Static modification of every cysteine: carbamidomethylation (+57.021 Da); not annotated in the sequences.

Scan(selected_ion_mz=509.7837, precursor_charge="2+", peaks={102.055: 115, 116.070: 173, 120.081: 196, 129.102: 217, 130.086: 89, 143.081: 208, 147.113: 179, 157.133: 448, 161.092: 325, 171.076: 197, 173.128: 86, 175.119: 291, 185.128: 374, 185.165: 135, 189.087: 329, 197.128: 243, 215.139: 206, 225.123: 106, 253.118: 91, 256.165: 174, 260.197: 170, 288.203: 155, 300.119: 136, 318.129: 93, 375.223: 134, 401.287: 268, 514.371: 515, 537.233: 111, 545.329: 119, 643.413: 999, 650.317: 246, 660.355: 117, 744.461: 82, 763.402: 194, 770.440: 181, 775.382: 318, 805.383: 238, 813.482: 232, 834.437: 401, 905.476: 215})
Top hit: LAALLM(+15.99)ENK
Confidence in the match: 99%
PTMs: oxidation on M6
Molecular formula: C44H79N11O14S
Monoisotopic mass: 1017.5529 Da
Precursor error: -0.0 ppm
Share of listed intensity explained: 32%
Residues whose order the peaks leave open: M6-N8
Peak labels: 157.13: a2, 834.44: y7, 185.13: b2, 650.32: y5, 129.10: y1-18, 905.48: y8, 763.40: y6, 770.44: y7-64, 147.11: y1, 256.17: b3, 102.06: Imm-E, 537.23: y4, 130.09: y1-17

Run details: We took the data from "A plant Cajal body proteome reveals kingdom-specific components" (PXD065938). Biological source: Nicotiana benthamiana. Sample conditions: material: leaf nuclear fractions and isolated Cajal bodies; extract: fluorescence-activated sorted nuclei and particles, crosslink reversed; method: label-free, Orbitrap Exploris 480, top20 HCD; pooled peak list. For digestion, trypsin was used. Peaks come from MaxQuant's processed lists, in which most multiply charged fragments are given as 1+.